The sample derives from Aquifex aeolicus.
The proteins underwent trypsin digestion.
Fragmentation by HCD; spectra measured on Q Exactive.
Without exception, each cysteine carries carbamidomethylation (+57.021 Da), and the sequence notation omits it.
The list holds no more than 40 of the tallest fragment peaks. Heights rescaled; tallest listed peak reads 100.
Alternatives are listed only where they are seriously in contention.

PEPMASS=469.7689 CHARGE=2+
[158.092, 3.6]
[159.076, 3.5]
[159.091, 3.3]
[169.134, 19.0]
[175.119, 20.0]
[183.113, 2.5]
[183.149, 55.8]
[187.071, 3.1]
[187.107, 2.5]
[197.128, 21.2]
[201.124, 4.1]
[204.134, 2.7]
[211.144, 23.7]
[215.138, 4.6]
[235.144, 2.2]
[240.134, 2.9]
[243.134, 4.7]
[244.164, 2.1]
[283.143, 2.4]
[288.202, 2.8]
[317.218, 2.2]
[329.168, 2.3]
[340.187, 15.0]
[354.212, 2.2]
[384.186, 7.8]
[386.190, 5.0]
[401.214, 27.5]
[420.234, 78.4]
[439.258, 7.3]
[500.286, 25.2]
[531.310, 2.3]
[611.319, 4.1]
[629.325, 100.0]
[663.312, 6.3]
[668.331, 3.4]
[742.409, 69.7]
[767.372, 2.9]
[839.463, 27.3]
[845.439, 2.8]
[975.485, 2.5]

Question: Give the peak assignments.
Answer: y1-NH3 (158.092), a2 (169.134), y1 (175.119), internal PI-CO (183.149), b2 (197.128), internal PI (211.144), internal IE-CO (215.138), internal IE (243.134), internal PIE (340.187), y3-NH3 (384.186), y3 (401.214), y7++ (420.234), b4 (439.258), y4 (500.286), y5-H2O (611.319), y5 (629.325), y6 (742.409), y7 (839.463)

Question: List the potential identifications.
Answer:
* VPIEVPER	0.99